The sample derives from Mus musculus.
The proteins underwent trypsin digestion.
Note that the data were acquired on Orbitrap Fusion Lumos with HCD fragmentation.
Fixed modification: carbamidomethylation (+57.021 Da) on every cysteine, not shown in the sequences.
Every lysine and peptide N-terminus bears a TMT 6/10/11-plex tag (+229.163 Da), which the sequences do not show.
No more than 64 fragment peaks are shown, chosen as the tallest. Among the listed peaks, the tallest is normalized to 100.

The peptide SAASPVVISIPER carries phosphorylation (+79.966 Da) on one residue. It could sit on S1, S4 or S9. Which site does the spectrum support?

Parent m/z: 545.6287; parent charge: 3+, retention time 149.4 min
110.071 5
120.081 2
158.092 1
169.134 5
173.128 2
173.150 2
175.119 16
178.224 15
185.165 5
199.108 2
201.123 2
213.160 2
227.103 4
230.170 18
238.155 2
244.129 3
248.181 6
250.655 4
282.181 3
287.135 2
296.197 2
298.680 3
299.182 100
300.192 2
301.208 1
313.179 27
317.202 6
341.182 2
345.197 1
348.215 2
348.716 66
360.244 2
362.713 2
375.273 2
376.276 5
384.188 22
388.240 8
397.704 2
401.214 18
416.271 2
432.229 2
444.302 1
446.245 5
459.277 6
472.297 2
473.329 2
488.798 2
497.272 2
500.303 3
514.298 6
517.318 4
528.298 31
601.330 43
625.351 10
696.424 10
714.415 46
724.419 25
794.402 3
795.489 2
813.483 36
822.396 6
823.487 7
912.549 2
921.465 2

The site is S4: SAAS[Phospho]PVVISIPER. Fits S4, not S1: b1 at 317.202, b2 at 388.240 and b3 at 459.277. y5 at 601.330, y6 at 714.415 and y7 at 813.483 will fit S4 but will not fit S9.

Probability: 99%
Peaks accounted for:
  158.09 y1-NH3
  173.13 internal-IS-CO
  175.12 y1
  185.17 internal-VI-CO
  199.11 internal-PE-CO
  201.12 internal-IS
  213.16 internal-VI
  227.10 internal-PE
  230.17 whole tag
  282.18 internal-VIS-H2O
  287.14 y2-NH3
  296.20 internal-PVV
  300.19 internal-VIS
  317.20 b1
  360.24 a2
  384.19 y3-NH3
  388.24 b2
  401.21 y3
  459.28 b3
  497.27 y4-NH3
  514.30 y4
  528.30 b4-H3PO4
  601.33 y5
  625.35 b5-H3PO4
  714.42 y6
  724.42 b6-H3PO4
  794.40 a6
  813.48 y7
  822.40 b6
  823.49 b7-H3PO4
  912.55 y8
  921.47 b7